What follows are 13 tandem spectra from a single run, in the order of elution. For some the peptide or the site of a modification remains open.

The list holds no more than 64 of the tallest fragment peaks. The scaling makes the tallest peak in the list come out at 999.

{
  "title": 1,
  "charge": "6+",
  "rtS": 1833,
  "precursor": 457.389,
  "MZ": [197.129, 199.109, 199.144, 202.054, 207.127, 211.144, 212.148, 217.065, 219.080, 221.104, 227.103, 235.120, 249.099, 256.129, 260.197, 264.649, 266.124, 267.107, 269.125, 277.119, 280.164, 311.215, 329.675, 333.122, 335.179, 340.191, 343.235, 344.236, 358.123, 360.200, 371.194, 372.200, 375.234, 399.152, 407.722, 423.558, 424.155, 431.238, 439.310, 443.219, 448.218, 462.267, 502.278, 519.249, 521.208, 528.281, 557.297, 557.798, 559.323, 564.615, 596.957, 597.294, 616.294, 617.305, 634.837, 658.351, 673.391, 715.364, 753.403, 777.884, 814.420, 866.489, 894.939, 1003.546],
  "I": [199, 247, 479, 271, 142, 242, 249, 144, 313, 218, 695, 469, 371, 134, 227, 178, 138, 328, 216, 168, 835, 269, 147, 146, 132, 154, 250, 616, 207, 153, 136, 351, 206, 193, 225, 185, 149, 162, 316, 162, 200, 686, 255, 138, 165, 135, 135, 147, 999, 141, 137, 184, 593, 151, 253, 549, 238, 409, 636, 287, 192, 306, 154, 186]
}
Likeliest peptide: GVAM(+15.99)NPVEHPHGGGN(+0.98)HQHIGHPSTVR [65%]; or GVAMNP(+15.99)VEHPHGGGN(+0.98)HQHIGHPSTVR [10%]
Labelled peaks, taking the likeliest candidate: y5(2+) 280.164, int. AM(+15.99)N 333.122, y3 375.234, y11(3+) 423.558, y4 462.267, y9(2+) 502.278, y10-18(2+) 557.297, y10-17(2+) 557.798, y5 559.323, y16(3+) 564.615, y17(3+) 596.957, y17(3+) iso1 597.294, y11(2+) 634.837, y7 753.403, y15(2+) 777.884, y8 866.489, y17(2+) 894.939, y9 1003.546

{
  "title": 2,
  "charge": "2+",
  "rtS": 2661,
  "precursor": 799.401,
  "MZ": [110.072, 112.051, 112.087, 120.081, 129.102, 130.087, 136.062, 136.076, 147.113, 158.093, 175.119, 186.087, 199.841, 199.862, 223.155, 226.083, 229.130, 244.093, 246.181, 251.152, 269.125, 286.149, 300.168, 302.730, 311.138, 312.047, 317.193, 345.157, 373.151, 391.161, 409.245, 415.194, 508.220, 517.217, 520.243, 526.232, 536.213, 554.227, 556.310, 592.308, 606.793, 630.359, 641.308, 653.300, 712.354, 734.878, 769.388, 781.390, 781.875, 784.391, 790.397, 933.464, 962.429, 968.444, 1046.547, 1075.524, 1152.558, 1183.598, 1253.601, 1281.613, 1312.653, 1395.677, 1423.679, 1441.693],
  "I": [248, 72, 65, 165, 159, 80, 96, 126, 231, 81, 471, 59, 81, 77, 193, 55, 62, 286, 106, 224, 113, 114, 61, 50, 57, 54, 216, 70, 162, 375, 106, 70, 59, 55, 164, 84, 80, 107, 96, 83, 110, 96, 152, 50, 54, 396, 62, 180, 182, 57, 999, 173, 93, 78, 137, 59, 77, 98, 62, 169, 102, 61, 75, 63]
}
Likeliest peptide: EREHLSSEALEAAR [99%]
Cleavages seen: 10 of 13 | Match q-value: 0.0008 | Protein match: Large ribosomal subunit protein uL16 (rpl-10L, Q09533) | Protein positions: 56-69 | Termini: one end was not made by the enzyme
Labelled peaks: imm H 110.072, imm R-17 112.087, y1-17 158.093, y1 175.119, int. HL-28 223.155, y2-17 229.130, int. HL 251.152, b2-17 269.125, b2 286.149, y3-17 300.168, y3 317.193, b3 415.194, b9(2+) 520.243, y11(2+) 592.308, y6 630.359, b11(2+) 641.308, b13(2+) 712.354, y13(2+) 734.878, precursor-18(2+) 790.397, y9 933.464, b8 968.444, y10 1046.547, b10 1152.558, y11 1183.598, b11 1281.613, y12 1312.653, b13 1423.679

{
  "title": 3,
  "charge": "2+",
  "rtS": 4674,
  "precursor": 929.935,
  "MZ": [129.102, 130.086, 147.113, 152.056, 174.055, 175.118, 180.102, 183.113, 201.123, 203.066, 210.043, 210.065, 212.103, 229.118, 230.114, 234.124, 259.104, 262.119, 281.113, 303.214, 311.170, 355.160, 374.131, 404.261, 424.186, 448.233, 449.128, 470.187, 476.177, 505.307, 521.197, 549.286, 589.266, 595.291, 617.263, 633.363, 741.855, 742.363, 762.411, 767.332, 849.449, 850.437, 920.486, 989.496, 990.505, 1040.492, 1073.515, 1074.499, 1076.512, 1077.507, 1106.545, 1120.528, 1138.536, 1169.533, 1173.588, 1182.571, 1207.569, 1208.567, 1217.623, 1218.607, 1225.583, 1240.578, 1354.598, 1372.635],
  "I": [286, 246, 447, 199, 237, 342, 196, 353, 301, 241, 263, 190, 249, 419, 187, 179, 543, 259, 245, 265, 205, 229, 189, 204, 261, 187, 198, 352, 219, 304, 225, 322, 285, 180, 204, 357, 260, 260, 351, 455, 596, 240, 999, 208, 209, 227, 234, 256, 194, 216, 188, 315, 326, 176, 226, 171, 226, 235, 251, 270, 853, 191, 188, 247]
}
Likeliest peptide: LDSGNFSW(+31.99)ASEQTTRK [90%]
Cleavages seen: 12 of 15 | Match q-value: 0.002 | Protein match: Small ribosomal subunit protein eS8 (rps-8, P48156) | Protein positions: 60-75
Labelled peaks: y1-18 129.102, y1-17 130.086, y1 147.113, a2 201.123, int. DS 203.066, int. QT-18 212.103, b2 229.118, int. QT 230.114, int. NF-28 234.124, int. SGN 259.104, int. NF 262.119, y2 303.214, b4-18 355.160, int. DSGN 374.131, y3 404.261, b5-17 470.187, y4 505.307, b6-17 617.263, y5 633.363, y6 762.411, y7 849.449, y8 920.486, y9-18 1120.528, y9 1138.536, y10-18 1207.569, y10-17 1208.567, y10 1225.583, y11 1372.635

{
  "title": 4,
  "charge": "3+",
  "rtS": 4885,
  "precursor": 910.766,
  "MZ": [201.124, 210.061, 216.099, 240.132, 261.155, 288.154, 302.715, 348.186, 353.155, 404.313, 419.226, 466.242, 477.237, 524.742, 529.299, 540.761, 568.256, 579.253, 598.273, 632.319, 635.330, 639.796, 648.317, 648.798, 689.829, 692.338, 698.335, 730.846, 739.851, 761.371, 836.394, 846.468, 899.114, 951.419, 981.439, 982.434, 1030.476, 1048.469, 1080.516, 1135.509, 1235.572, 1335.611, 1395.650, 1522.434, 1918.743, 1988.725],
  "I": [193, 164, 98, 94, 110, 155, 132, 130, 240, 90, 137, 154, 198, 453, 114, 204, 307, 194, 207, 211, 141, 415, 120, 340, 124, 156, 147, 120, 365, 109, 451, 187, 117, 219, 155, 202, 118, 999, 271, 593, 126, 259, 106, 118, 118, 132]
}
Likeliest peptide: TNHIGHTGYVN(+0.98)TVTVSPDGSLC(+57.02)ASGGK [98%]
Cleavages seen: 18 of 26 | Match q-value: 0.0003 | Protein match: Small ribosomal subunit protein RACK1 (rack-1, Q21215) | Protein positions: 192-218
Labelled peaks: int. TV 201.124, b2 216.099, y3 261.155, int. TVS 288.154, y4 348.186, b3 353.155, y5 419.226, b4 466.242, y11(2+) 524.742, b10(2+) 540.761, y12(2+) 568.256, y6 579.253, b11(2+) 598.273, b12-18(2+) 639.796, b12(2+) 648.798, b13-17(2+) 689.829, y7 692.338, b13(2+) 698.335, b14-18(2+) 739.851, b7 761.371, y9 836.394, y10 951.419, b9 981.439, y11-18 1030.476, y11 1048.469, b10 1080.516, y12 1135.509, b24(2+) 1235.572, y14 1335.611, b13 1395.650

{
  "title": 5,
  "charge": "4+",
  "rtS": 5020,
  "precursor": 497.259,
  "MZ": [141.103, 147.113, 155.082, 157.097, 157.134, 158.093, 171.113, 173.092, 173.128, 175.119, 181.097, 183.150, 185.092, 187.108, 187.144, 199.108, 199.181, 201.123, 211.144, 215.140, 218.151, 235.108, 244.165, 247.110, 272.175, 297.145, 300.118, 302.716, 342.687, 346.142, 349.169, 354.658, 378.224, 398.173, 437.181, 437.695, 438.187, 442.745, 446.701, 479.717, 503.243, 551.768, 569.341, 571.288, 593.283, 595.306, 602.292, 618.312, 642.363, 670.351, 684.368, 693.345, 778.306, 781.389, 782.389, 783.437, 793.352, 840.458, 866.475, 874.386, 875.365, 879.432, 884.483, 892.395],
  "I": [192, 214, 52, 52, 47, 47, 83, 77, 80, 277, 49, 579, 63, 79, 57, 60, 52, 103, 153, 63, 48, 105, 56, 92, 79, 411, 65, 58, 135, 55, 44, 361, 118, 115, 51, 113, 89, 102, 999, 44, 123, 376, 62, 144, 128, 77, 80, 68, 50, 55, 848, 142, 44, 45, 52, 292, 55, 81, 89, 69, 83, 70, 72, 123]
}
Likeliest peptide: IGRIEDVTPIPSDC(+57.02)TR(+0.98)R [30%]
Labelled peaks: int. PS-28 157.097, y1-17 158.093, b2 171.113, int. VT-28 173.128, y1 175.119, int. TP-18 181.097, int. PI-28 183.150, int. PS 185.092, int. TP 199.108, int. VT 201.123, int. PI 211.144, y4(2+) 297.145, int. PSD 300.118, b6(2+) 342.687, y5-17(2+) 346.142, y5(2+) 354.658, y6(2+) 398.173, y7-18(2+) 437.695, y7-17(2+) 438.187, b8(2+) 442.745, y7(2+) 446.701, y8(2+) 503.243, y9(2+) 551.768, b5 569.341, y4 593.283, y10(2+) 602.292, b6 684.368, b7 783.437, b8-18 866.475, y7-18 874.386, y7-17 875.365, b8 884.483, y7 892.395

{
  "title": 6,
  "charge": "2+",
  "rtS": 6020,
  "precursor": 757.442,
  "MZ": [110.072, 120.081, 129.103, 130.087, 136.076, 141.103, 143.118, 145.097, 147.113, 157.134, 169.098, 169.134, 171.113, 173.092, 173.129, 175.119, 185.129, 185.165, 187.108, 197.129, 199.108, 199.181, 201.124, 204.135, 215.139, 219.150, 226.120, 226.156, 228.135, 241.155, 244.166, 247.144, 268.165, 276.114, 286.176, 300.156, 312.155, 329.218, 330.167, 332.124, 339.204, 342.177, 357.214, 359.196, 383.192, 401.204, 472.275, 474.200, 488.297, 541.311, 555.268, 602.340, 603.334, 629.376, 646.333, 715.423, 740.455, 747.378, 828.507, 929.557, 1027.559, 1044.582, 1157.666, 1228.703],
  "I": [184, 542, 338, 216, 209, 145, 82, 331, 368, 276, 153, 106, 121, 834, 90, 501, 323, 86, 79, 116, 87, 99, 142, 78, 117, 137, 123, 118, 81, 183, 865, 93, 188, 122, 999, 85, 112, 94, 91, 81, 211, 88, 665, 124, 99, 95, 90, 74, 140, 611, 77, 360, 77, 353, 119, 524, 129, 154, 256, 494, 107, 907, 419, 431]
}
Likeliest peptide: TAIAIDTIINQK(+57.02)R [75%]
Labelled peaks: a2 145.097, int. AI-28 157.134, b2 173.092, y1 175.119, int. AI 185.129, int. TI-18 197.129, int. TI 215.139, int. IN 228.135, b3-18 268.165, b3 286.176, int. AID 300.156, int. IDT-18 312.155, a4 329.218, int. IDT 330.167, b4-18 339.204, b4 357.214, int. AIDT 401.204, y3 488.297, int. INQK(+57.02) 541.311, y4 602.340, y5 715.423, y6 828.507, y7 929.557, y8-17 1027.559, y8 1044.582, y9 1157.666, y10 1228.703

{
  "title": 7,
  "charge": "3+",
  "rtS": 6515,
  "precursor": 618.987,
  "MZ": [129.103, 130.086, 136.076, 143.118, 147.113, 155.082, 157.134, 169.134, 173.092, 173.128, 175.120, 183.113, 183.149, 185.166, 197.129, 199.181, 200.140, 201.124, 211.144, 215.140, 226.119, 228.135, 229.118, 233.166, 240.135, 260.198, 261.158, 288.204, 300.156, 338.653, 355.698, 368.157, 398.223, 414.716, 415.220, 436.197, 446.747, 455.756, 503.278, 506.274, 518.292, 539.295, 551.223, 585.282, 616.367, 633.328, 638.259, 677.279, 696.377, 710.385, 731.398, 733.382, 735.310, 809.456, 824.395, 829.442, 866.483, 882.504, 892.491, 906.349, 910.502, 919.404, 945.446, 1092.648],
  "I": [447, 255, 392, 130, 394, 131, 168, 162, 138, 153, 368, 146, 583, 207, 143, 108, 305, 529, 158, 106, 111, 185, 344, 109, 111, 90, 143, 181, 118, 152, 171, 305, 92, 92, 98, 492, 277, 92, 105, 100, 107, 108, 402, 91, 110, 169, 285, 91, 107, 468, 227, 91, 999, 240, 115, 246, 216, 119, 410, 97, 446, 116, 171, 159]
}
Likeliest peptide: (+26.02)-IGRIEDVTPIPSDC(+57.02)TR [75%]
Labelled peaks: a2 169.134, y1 175.120, b2 197.129, b6(2+) 355.698, y6(2+) 368.157, y3 436.197, b8-18(2+) 446.747, b8(2+) 455.756, y4 551.223, y5 638.259, b6 710.385, y6 735.310, b7 809.456, a8 882.504, b8-18 892.491, b8 910.502, y8 945.446

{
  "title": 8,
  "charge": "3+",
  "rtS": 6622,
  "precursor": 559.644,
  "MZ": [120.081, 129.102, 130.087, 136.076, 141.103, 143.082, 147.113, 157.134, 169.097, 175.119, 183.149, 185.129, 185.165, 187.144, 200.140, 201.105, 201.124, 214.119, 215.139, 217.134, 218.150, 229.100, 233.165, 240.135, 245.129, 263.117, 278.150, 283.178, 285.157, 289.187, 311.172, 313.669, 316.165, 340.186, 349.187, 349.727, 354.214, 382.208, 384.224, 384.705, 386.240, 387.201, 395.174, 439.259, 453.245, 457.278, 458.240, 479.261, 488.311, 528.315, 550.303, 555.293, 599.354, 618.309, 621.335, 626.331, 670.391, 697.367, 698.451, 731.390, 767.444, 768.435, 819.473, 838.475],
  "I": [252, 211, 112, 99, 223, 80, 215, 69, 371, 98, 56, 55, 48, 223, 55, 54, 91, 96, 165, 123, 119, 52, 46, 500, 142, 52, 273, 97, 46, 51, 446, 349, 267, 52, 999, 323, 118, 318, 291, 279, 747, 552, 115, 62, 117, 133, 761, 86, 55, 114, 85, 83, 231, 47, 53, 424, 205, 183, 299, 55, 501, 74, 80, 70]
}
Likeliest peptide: (+26.02)-FAAAAPAAAAAPAAAAPAAK [90%]
Cleavages seen: 17 of 19 | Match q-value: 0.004 | Protein match: Large ribosomal subunit protein uL10 (rplp-0, Q93572) | Protein positions: 275-294
Labelled peaks: imm F 120.081, y1-18 129.102, y1-17 130.087, int. AP-28 141.103, int. AA 143.082, y1 147.113, int. AP 169.097, y2-18 200.140, y2-17 201.124, int. AAA 214.119, a2 217.134, y2 218.150, int. AAP 240.135, b2 245.129, int. AAAA 285.157, y3 289.187, int. AAAP 311.172, b3 316.165, int. PAAAA 382.208, y9(2+) 384.224, y4 386.240, b4 387.201, int. PAAAAA 453.245, y5 457.278, b5 458.240, int. PAAAAP 479.261, y6 528.315, b6 555.293, y7 599.354, b7 626.331, y8 670.391, b8 697.367, y9 767.444, y10 838.475

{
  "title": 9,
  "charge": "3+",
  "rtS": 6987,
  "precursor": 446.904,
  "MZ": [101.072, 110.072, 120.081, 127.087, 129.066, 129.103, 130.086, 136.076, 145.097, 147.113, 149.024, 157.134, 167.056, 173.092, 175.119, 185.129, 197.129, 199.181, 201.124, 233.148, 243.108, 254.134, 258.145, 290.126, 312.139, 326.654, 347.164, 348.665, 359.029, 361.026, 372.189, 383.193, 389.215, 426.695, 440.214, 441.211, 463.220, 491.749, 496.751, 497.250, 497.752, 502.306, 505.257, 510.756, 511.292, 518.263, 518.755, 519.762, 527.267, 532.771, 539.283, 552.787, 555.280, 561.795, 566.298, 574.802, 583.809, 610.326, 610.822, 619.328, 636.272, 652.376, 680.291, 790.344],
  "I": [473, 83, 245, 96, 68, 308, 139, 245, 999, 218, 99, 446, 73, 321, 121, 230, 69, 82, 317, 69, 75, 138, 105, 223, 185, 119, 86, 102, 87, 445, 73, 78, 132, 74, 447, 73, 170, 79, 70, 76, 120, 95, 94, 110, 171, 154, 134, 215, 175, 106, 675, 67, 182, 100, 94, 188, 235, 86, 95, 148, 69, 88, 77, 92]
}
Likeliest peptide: TAIAIDTIINQK with a calcium ion in place of two protons (+37.947 Da); the site is not settled [90%]
Protein match: ATP synthase subunit alpha, mitochondrial (atp-1, Q9XXK1) | Protein positions: 204-215
Labelled peaks: imm Q 101.072, y1-18 129.103, y1-17 130.086, a2 145.097, y1 147.113, b2 173.092, y2-17 258.145, y3-17 372.189, y3 389.215, y7-17(2+) 426.695, y8(2+) 491.749, y9-18(2+) 518.263, y9-17(2+) 518.755, y9(2+) 527.267, y10-18(2+) 574.802, y10(2+) 583.809, y11-18(2+) 610.326, y11-18(2+) iso1 610.822, y11(2+) 619.328

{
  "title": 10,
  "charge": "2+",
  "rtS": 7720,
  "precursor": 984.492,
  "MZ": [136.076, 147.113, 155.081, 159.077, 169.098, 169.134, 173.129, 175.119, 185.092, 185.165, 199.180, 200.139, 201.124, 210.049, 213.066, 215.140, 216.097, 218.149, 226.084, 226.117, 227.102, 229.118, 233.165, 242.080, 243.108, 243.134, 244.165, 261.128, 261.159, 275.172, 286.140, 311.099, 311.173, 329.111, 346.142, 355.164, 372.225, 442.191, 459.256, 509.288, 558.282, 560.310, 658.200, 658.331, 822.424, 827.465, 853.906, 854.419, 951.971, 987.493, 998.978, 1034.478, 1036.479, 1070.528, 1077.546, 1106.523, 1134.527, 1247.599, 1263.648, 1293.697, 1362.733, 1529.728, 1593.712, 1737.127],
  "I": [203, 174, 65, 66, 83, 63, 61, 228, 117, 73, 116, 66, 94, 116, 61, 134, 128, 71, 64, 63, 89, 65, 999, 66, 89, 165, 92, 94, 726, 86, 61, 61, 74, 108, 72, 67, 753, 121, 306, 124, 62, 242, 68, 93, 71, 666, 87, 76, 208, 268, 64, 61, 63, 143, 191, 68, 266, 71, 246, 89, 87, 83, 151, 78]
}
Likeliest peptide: FILN(+0.98)GSSIM(+15.99)C(+57.02)PGLTSPGAK picked at isotope +1 [90%]
Cleavages seen: 12 of 18 | Protein match: PUA domain-containing protein (C11D2.7, Q8MXH7) | Protein positions: 105-123
Labelled peaks: y1 147.113, int. PG 155.081, int. SP 185.092, y2-18 200.139, y2-17 201.124, int. LT 215.140, y2 218.149, int. PGA 226.117, int. LN(+0.98) 229.118, a2 233.165, int. IM(+15.99) 261.128, b2 261.159, y3 275.172, int. LN(+0.98)G 286.140, y4 372.225, y5 459.256, y6 560.310, y9 827.465, y17(2+) 853.906, y10 987.493, y11-64 1070.528, y11 1134.527, y12 1247.599, y16-64 1529.728, y16 1593.712

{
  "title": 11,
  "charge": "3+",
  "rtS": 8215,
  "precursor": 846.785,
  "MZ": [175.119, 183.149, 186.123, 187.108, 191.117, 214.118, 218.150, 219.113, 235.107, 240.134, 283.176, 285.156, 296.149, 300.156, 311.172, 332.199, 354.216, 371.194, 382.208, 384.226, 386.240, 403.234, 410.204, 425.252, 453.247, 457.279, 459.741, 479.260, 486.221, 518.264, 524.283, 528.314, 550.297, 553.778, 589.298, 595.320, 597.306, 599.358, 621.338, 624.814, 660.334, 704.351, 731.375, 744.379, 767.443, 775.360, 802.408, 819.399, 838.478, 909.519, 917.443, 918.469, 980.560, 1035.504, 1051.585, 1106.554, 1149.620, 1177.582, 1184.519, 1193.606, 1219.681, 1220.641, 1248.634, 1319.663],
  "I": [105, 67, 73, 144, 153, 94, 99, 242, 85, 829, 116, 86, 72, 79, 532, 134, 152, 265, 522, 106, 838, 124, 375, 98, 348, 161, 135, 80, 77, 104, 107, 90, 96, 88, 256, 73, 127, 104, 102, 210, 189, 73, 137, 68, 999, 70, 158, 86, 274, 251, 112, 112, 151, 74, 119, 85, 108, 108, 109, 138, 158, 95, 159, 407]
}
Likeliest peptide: AFIADPSK(+58.01)FAAAAPAAAAAPAAAAPAAK [70%]
Labelled peaks: a2 191.117, int. AAA 214.118, y2 218.150, b2 219.113, int. AAP 240.134, int. AAAA 285.156, int. IAD 300.156, int. AAAP 311.172, b3 332.199, int. PSK(+58.01) 371.194, int. PAAAA 382.208, y9(2+) 384.226, y4 386.240, b4 403.234, int. PAAAAA 453.247, y5 457.279, int. PAAAAP 479.260, int. DPSK(+58.01) 486.221, b5 518.264, y6 528.314, b10(2+) 553.778, b11(2+) 589.298, b6-18 597.306, y7 599.358, b12(2+) 624.814, b13(2+) 660.334, b15(2+) 744.379, y9 767.443, y10 838.478, y11 909.519, y12 980.560, b9 1035.504, y13 1051.585, b10 1106.554, b11 1177.582, y15 1219.681, b12 1248.634, b13 1319.663

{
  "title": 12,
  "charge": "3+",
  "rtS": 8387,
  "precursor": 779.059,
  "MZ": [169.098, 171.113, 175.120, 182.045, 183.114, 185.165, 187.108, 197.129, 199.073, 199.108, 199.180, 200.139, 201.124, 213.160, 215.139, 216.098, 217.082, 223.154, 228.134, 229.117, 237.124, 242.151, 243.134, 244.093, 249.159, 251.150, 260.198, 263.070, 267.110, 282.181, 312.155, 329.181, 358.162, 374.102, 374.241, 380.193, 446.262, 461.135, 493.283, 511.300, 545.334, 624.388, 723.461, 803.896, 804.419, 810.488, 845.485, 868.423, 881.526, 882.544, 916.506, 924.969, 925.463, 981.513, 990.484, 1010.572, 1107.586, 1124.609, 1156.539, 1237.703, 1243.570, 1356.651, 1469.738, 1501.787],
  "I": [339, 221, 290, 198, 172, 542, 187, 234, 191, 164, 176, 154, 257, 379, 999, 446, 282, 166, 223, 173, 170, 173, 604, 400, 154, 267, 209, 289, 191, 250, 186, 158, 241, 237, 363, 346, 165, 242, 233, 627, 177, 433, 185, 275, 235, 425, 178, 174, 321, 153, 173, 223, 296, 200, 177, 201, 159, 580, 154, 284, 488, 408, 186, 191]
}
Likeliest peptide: IEDM(+15.99)SELTYLNEASVLHNLK [99%]
Cleavages seen: 13 of 19 | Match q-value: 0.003 | Protein match: Myosin-11 (nmy-1, Q20641) | Protein positions: 80-99
Labelled peaks: a2 215.139, b2 243.134, y2 260.198, b3 358.162, y3 374.241, y4 511.300, y5 624.388, y6 723.461, y7 810.488, y8 881.526, y9 1010.572, y10-17 1107.586, y10 1124.609, y11 1237.703, y13 1501.787

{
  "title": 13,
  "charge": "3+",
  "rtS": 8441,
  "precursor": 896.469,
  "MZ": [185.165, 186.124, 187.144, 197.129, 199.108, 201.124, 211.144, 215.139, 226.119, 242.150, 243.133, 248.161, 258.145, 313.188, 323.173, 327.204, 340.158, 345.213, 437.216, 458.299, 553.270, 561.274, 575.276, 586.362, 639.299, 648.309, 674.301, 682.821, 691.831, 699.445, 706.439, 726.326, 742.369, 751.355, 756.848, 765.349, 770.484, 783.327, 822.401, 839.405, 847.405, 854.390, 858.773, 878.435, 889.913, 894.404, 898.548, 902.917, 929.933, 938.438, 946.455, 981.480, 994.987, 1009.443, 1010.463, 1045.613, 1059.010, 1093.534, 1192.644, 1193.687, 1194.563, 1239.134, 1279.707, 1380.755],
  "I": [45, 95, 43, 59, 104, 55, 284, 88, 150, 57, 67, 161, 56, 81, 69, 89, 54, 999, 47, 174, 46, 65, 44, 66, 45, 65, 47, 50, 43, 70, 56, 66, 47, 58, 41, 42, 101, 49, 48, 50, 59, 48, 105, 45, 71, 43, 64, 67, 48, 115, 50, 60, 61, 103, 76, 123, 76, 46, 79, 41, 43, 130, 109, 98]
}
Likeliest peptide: LPPQNTGMGPEK(+57.02)TSFFQALQIPTK [70%]
Labelled peaks: int. PT 199.108, b2 211.144, int. PQ 226.119, int. LQ 242.150, y2 248.161, int. QAL 313.188, int. PPQ 323.173, y3-18 327.204, y3 345.213, int. PPQN 437.216, y4 458.299, y5 586.362, y6 699.445, y7 770.484, b8 839.405, y23(3+) 858.773, b9-18 878.435, y8 898.548, b18(2+) 994.987, y9 1045.613, y22(2+) 1239.134, y11 1279.707, y12 1380.755

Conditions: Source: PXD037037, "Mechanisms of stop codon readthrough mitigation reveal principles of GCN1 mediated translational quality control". The study covers Caenorhabditis elegans and Homo sapiens. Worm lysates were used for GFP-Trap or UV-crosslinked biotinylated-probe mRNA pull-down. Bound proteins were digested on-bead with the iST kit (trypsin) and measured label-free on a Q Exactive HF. Protein digestion was performed with trypsin. Fragmentation was carried out by HCD, with Q Exactive HF as the instrument.